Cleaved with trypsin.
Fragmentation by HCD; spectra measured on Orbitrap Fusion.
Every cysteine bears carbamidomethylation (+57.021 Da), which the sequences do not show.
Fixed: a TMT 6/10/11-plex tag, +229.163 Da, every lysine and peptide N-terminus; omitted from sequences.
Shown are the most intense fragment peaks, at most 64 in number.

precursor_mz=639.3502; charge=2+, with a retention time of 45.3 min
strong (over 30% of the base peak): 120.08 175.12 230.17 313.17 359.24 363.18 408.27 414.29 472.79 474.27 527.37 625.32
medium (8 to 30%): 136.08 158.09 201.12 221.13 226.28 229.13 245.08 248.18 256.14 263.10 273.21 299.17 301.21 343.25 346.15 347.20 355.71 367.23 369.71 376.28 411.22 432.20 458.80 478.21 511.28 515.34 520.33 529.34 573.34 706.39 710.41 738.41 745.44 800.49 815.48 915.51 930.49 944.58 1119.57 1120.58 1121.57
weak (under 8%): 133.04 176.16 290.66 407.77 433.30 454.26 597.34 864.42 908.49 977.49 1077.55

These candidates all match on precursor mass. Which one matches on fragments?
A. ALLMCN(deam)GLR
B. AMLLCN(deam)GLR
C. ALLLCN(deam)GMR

C, i.e. ALLLCN(deam)GMR.

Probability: 0.99
Matched peaks: [(363.18, "y3"), (230.17, "cleaved tag"), (175.12, "y1"), (527.37, "b3"), (414.29, "b2"), (301.21, "b1"), (158.09, "y1-NH3"), (478.21, "y4"), (273.21, "a1"), (915.51, "b6"), (346.15, "y3-NH3"), (800.49, "b5"), (977.49, "y8"), (133.04, "C(cam) immonium")]